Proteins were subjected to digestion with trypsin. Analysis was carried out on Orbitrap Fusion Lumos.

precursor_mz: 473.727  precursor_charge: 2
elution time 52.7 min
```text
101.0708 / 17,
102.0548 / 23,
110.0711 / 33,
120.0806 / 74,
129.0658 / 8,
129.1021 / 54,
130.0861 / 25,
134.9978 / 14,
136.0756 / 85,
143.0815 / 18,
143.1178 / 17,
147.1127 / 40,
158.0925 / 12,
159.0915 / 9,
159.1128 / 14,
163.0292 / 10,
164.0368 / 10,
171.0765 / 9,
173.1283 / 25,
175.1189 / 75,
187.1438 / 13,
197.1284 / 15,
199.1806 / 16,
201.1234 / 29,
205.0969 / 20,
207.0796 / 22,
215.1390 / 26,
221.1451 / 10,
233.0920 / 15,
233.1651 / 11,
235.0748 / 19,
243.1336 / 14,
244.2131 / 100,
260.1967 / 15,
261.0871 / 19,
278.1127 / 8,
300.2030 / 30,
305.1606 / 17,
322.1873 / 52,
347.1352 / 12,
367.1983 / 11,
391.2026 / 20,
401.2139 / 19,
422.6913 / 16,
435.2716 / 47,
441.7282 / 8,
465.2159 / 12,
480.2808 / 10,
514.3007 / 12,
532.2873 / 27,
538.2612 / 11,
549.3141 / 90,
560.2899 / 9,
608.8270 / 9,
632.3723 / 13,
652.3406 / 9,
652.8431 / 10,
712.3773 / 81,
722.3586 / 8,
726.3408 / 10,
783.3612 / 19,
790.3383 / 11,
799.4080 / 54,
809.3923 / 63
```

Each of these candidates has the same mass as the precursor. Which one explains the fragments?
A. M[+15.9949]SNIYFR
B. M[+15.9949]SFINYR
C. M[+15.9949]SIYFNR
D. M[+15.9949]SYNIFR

Option: D; peptide: M[+15.9949]SYNIFR.

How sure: 0.99
Identified fragments: [(175.1189, "y1"), (322.1873, "y2"), (435.2716, "y3"), (549.3141, "y4"), (712.3773, "y5"), (799.4080, "y6"), (235.0748, "b2"), (158.0925, "y1-NH3"), (305.1606, "y2-NH3"), (532.2873, "y4-NH3"), (391.2026, "y6-H2O²⁺"), (171.0765, "b2-CH4SO"), (207.0796, "a2"), (441.7282, "prec-CH4SO²⁺"), (465.2159, "prec-NH3²⁺"), (278.1127, "internal YN"), (120.0806, "imm F"), (136.0756, "imm Y")]